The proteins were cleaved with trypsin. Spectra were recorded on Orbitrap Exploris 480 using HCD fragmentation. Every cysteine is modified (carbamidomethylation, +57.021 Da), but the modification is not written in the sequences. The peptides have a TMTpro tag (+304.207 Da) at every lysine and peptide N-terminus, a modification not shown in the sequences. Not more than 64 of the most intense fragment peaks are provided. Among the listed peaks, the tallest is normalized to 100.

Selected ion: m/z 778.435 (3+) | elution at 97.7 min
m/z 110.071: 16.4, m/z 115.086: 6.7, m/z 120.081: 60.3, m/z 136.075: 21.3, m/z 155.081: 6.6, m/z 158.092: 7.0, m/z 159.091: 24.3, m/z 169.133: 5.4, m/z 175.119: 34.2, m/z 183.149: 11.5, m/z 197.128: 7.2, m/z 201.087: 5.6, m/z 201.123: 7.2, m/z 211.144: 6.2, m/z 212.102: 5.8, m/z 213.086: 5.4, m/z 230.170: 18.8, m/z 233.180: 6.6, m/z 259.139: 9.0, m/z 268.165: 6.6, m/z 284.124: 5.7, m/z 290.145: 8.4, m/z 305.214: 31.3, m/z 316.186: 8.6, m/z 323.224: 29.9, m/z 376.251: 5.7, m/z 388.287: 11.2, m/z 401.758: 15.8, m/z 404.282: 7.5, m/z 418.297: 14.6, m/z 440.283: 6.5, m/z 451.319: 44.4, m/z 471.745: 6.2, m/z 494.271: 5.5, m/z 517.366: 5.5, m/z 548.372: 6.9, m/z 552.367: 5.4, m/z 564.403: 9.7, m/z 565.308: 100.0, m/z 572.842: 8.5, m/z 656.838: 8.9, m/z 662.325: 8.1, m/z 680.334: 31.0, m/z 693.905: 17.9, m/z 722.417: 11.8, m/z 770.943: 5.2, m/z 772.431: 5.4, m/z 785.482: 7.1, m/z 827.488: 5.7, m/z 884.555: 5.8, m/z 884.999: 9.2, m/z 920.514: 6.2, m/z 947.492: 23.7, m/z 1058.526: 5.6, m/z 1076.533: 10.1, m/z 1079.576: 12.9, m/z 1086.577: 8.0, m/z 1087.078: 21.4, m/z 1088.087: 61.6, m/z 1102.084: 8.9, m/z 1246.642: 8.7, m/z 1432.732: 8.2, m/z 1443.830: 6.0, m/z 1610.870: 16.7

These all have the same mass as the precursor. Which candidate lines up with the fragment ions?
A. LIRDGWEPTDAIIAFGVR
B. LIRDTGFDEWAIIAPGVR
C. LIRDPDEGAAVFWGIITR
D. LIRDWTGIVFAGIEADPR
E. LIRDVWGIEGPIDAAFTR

LIRDVWGIEGPIDAAFTR, listed as E.

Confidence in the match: 99%
Fragment matches: y1 +R (175.119) | y4 +AFT (494.271) | y5 +A (565.308) | y6 +D (680.334) | y9 +GPI (947.492) | y10 +E (1076.533) | y12 +GI (1246.642) | b1 +L (418.297) | b4^2 +IRD (401.758) | b7^2 +VWG (572.842) | b9^2 +IE (693.905) | b10 +G (1443.830) | b10^2 (722.417) | b11^2 +P (770.943) | b12^2 +I (827.488) | b13^2 +D (884.999) | b14^2 +A (920.514) | y1-17 (158.092) | y2-17 (259.139) | y6-18 (662.325) | y10-18 (1058.526) | b4-17 (785.482) | b5-17 (884.555) | precursor-18^3 (772.431) | internal GP (155.081) | internal PI-28 (183.149) | internal PI (211.144) | internal GPI (268.165) | internal EGP (284.124) | imm. F (120.081) | imm. W (159.091) | cleaved tag (305.214)